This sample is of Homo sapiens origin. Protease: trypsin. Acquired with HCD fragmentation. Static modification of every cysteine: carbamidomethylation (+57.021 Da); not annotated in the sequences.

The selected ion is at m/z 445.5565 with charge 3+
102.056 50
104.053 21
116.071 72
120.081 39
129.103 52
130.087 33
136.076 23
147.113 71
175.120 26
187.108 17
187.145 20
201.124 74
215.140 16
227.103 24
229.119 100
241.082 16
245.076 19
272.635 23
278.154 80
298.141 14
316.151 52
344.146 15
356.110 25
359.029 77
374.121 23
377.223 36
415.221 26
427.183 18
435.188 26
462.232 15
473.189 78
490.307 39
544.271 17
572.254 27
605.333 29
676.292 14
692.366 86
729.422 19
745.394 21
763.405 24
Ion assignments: 147.113: y1 +K | 278.154: y2 +M | 377.223: y3 +V | 490.307: y4 +L | 605.333: y5 +D | 692.366: y6 +S | 763.405: y7 +A | 229.119: b2 +VE | 473.189: b4 +ED | 572.254: b5 +V | 129.103: y1-H2O | 130.087: y1-NH3 | 745.394: y7-H2O | 201.124: a2 | 245.076: int(ED) | 298.141: int(SDL-H2O) | 316.151: int(SDL) | 344.146: int(EDV) | 356.110: int(EED-H2O) | 374.121: int(EED) | 415.221: int(SDLV) | 102.056: immonium E | 104.053: immonium M
Rank 1: VEEDVASDLVMK
Conf.: 99%
PTMs: none
Molecular formula: C56H95N13O22S
Error: +3.1 ppm
Explained intensity: 68%
Protein: UDP-glucose:glycoprotein glucosyltransferase 1 (UGGT1, Q9NYU2)
Residues: 938-949
Taxon: Homo sapiens
Measured neutral mass: 1333.648 Da